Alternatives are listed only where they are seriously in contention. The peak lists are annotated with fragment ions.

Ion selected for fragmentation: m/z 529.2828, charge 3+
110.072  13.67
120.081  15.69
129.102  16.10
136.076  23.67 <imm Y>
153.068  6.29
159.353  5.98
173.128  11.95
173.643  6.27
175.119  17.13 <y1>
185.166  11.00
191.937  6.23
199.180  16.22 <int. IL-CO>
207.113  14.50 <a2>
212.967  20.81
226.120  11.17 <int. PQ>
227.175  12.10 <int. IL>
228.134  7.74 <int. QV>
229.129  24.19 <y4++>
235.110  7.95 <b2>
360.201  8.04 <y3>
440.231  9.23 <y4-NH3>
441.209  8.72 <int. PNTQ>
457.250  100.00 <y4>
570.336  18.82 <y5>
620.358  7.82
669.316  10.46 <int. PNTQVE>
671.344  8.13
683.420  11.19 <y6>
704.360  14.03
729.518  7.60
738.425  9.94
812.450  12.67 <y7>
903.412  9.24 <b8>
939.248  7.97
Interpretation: YAPNTQVEILPQGR - 99%
PTMs: none
Molecular formula: C70H112N20O22
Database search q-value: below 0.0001
Precursor neutral mass: 1584.827 Da

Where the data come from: The sample material stems from Bos taurus. Sample details: strain: German Holstein; material: kidney cortex and medulla; medium: total mixed ration, 15% crude protein. Proteins were subjected to digestion with trypsin. Recorded on Q Exactive HF.